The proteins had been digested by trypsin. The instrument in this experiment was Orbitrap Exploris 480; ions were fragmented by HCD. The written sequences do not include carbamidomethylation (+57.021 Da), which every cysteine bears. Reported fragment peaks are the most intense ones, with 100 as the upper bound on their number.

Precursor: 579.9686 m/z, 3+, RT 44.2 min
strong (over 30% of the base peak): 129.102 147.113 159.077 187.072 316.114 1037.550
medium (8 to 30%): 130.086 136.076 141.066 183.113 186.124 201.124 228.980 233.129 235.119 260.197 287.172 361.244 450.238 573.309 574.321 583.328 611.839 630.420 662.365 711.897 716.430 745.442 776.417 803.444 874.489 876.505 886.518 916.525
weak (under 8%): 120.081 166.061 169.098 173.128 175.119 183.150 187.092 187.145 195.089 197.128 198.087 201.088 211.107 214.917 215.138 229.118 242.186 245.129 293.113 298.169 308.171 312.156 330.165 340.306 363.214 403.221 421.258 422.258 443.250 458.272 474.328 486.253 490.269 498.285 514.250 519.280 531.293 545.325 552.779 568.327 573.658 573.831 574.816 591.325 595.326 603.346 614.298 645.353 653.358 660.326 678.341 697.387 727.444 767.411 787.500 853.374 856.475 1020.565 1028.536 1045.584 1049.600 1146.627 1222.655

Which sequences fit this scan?
- DAEVTGKYEN(deam)GVLTLK | 99%

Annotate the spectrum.
m/z 147.113: y1
m/z 260.197: y2
m/z 361.244: y3
m/z 474.328: y4
m/z 630.420: y6
m/z 745.442: y7
m/z 874.489: y8
m/z 1037.550: y9
m/z 519.280: y9++
m/z 583.328: y10++
m/z 611.839: y11++
m/z 662.365: y12++
m/z 711.897: y13++
m/z 776.417: y14++
m/z 187.072: b2
m/z 316.114: b3
m/z 129.102: y1-H2O
m/z 130.086: y1-NH3
m/z 242.186: y2-H2O
m/z 856.475: y8-H2O
m/z 574.321: y10-H2O++
m/z 574.816: y10-NH3++
m/z 653.358: y12-H2O++
m/z 767.411: y14-H2O++
m/z 159.077: a2
m/z 173.128: int VT-CO
m/z 183.113: int VT-H2O
m/z 186.124: int GK
m/z 187.145: int LT-CO
m/z 197.128: int LT-H2O
m/z 201.088: int AE
m/z 201.124: int VT
m/z 211.107: int EV-H2O
m/z 215.138: int LT
m/z 229.118: int EV
m/z 287.172: int TGK
m/z 293.113: int YE
m/z 312.156: int EVT-H2O
m/z 330.165: int EVT
m/z 450.238: int TGKY
m/z 136.076: immonium Y

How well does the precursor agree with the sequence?
+0.4 ppm, based on a calculated m/z of 579.9684.

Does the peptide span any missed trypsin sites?
1 left uncut: after K7.

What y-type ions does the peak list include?
y1, y2, y3, y4, y6, y7, y8, y9, y10, y11, y12, y13 and y14.

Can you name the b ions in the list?
b2 and b3.